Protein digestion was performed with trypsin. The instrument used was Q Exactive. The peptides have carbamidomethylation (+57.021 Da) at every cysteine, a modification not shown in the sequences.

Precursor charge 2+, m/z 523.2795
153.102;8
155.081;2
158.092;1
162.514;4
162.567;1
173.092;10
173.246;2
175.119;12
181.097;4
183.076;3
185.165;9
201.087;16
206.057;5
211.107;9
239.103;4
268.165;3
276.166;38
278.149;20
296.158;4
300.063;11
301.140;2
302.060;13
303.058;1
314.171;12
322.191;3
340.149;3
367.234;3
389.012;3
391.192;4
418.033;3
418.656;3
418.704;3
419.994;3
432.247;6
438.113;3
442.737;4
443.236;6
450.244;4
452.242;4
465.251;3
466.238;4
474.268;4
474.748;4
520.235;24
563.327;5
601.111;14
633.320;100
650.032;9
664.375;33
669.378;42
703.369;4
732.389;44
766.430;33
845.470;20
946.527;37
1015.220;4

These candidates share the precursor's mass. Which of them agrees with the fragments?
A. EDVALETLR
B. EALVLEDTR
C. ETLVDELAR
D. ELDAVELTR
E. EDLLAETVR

It is B, EALVLEDTR.

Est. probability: 0.99
Peak assignments: [(175.119, "y1"), (276.166, "y2"), (391.192, "y3"), (520.235, "y4"), (633.320, "y5"), (732.389, "y6"), (845.470, "y7"), (201.087, "b2"), (314.171, "b3"), (158.092, "y1-NH3"), (450.244, "y8-NH3(2+)"), (183.076, "b2-H2O"), (296.158, "b3-H2O"), (173.092, "a2")]